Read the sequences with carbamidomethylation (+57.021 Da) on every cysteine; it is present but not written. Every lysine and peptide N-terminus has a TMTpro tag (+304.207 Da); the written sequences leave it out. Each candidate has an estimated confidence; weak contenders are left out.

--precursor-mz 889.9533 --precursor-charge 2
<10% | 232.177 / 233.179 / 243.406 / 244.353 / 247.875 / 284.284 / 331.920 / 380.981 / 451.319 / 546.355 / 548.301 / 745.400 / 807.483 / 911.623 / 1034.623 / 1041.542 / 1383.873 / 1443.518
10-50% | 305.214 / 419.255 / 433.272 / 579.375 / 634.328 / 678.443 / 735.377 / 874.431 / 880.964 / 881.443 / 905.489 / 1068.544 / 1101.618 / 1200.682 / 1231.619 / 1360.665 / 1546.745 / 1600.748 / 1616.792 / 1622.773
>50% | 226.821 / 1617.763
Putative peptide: NQ(deam)YYGITAGPAYR
Assignment confidence: 99%
PTMs: deamidation on Q2 | Chemical formula: C75[13C]7H120N18[15N]2O24 | Mass error: -2.2 ppm | Cleavages seen: 6 of 12 | Order taken from the database: G5-I6, A8-R13
Fragment ions:
- 305.21: whole tag
- 419.26: b1
- 548.30: b2
- 634.33: y6
- 735.38: y7
- 874.43: b4
- 880.96: precursor-H2O^2+
- 881.44: precursor-NH3^2+
- 905.49: y9
- 1068.54: y10
- 1231.62: y11
- 1360.67: y12

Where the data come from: The enzyme used for digestion was trypsin. Spectrometer: Orbitrap Fusion Lumos.